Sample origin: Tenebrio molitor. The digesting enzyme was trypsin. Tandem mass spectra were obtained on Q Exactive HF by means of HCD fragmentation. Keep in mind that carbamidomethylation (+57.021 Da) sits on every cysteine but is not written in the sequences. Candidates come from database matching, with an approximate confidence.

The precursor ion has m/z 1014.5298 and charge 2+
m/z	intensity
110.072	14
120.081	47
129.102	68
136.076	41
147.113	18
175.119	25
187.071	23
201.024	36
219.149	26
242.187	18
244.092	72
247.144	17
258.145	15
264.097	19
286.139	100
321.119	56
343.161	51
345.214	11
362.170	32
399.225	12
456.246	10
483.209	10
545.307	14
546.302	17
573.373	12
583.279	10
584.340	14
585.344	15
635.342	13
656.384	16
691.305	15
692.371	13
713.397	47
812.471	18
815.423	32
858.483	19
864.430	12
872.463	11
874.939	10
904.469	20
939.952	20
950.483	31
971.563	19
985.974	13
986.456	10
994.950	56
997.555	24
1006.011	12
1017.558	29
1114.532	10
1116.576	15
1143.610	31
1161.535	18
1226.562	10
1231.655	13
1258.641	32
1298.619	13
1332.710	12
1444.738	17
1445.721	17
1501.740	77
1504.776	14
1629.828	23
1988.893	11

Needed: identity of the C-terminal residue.
That is arginine (R).

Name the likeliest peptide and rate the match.
GEVIKGWDEGVAQLSVGQR
Confidence in the match: very high

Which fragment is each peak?
m/z 175.119: y1+ +R
m/z 546.302: y5+
m/z 858.483: y8+ +AQL
m/z 1143.610: y11+ +EGV
m/z 1258.641: y12+ +D
m/z 1501.740: y14+ +GW
m/z 1629.828: y15+ +K
m/z 815.423: y15++
m/z 187.071: b2+ +GE
m/z 286.139: b3+ +V
m/z 399.225: b4+ +I
m/z 584.340: b6+ +KG
m/z 997.555: y10-NH3+
m/z 258.145: a3+
m/z 1006.011: precursor-NH3++

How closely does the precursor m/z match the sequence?
Expected m/z 1014.5291; deviation +0.7 ppm.